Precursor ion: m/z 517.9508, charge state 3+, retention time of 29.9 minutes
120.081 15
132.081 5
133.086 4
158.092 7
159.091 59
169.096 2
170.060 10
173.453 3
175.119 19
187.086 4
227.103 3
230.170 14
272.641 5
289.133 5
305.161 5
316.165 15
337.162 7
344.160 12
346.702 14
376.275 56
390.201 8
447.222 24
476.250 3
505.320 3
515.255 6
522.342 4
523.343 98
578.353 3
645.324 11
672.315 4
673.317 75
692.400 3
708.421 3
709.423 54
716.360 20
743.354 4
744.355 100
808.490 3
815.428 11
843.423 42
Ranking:
* [+229.1629]-C[+57.0215]GPEAVWFK[+229.1629]: 0.99
Modified residues: a TMT 6/10/11-plex tag on the N-terminus, carbamidomethylation on C1 and a TMT 6/10/11-plex tag on K9
Theoretical neutral mass: 1550.8321 Da
Backbone bonds with an ion: 7 of 8
Observed mass: 1550.831 Da
Specificity: one end was not made by the enzyme
Fragment assignments: 120.08 Imm-F; 159.09 Imm-W; 227.10 int(PE); 230.17 intact tag; 346.70 y(3)-NH3 2+; 376.28 y(1); 390.20 b(1); 447.22 b(2); 523.34 y(2); 645.32 a(4); 673.32 b(4); 692.40 y(3)-NH3; 709.42 y(3); 716.36 a(5); 744.36 b(5); 808.49 y(4); 815.43 a(6); 843.42 b(6)

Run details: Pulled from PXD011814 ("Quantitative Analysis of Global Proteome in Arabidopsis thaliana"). The analysed material came from Arabidopsis thaliana. Sample conditions: material: seedling. Digested with trypsin. Measured on Q Exactive (HCD).